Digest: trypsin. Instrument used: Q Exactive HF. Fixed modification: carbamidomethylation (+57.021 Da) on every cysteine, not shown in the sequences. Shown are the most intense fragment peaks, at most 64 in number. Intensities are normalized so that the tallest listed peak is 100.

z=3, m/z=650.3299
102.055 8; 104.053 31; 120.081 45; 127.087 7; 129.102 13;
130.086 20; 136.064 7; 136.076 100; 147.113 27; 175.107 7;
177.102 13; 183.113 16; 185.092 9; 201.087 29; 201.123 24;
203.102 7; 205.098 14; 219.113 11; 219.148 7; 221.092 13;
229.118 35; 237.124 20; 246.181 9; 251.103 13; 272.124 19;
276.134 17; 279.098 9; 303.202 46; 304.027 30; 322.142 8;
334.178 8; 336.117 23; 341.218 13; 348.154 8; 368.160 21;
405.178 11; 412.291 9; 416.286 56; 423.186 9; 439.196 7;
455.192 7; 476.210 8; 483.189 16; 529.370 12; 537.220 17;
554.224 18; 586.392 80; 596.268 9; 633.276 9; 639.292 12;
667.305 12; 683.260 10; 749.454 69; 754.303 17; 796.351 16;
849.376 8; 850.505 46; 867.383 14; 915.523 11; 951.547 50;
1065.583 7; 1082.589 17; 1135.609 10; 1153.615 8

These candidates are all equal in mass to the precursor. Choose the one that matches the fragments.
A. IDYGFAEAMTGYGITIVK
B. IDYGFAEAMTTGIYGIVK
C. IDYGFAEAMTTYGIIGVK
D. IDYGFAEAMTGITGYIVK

Candidate C.

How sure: 99%
Fragment annotation: 102.055 [immonium E], 104.053 [immonium M], 120.081 [immonium F], 129.102 [y1-18], 130.086 [y1-17], 136.076 [immonium Y], 147.113 [y1], 175.107 [int TT-28], 177.102 [int GF-28], 185.092 [int TT-18], 201.087 [int AE], 201.123 [a2], 203.102 [int TT], 205.098 [int GF], 219.113 [int FA], 221.092 [int YG], 229.118 [b2], 246.181 [y2], 251.103 [int DY-28], 272.124 [int AEA], 276.134 [int GFA], 279.098 [int DY], 303.202 [y3], 322.142 [int TYG], 334.178 [int YGI], 336.117 [int DYG], 341.218 [int GIIG], 348.154 [int FAE], 368.160 [int YGF], 405.178 [int GFAE], 416.286 [y4], 423.186 [int TTYG], 439.196 [int YGFA], 483.189 [int DYGF], 529.370 [y5], 586.392 [y6], 596.268 [b5], 667.305 [b6], 749.454 [y7], 796.351 [b7], 849.376 [b8-18], 850.505 [y8], 867.383 [b8], 951.547 [y9], 1082.589 [y10], 1135.609 [y11-18]